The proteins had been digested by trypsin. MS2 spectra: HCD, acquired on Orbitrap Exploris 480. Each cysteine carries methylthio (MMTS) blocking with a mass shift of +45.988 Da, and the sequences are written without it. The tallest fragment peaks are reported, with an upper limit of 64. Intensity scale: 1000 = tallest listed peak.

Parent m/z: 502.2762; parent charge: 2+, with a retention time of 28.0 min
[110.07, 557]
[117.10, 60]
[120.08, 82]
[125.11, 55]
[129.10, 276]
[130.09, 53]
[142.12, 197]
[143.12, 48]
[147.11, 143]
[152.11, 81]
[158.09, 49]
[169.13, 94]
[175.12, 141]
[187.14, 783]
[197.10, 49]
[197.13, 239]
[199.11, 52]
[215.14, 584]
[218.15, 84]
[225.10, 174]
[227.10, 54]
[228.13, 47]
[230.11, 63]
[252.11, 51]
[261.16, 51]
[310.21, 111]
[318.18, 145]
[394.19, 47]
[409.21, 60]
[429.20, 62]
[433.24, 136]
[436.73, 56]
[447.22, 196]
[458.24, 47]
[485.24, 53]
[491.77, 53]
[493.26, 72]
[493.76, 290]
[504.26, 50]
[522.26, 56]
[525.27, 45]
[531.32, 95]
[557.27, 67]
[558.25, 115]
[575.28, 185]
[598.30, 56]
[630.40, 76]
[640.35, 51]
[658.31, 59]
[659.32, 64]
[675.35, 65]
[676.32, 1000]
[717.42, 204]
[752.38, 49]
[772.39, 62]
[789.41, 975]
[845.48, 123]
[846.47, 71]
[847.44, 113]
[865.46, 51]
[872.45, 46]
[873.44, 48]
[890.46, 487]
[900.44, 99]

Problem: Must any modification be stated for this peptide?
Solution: No, none.

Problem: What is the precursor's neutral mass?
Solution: 1002.538 Da; that is (m/z − 1.00728) times 2.

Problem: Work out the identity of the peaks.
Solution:
129.10 y1-H2O
130.09 y1-NH3
147.11 y1
187.14 a2
197.13 b2-H2O
215.14 b2
230.11 int(TQ)
261.16 y2
310.21 b3-H2O
318.18 y3
429.20 y4-H2O
436.73 y8-H2O²⁺
447.22 y4
493.76 prec-NH3²⁺
557.27 y5-H2O
558.25 y5-NH3
575.28 y5
658.31 y6-H2O
676.32 y6
772.39 y7-NH3
789.41 y7
872.45 y8-H2O
873.44 y8-NH3
890.46 y8

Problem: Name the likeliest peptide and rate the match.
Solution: LTITQEGNK
Confidence in the match: very strong, 99%
Alternatives: none in contention

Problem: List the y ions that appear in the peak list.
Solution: y1, y2, y3, y4, y5, y6, y7 and y8.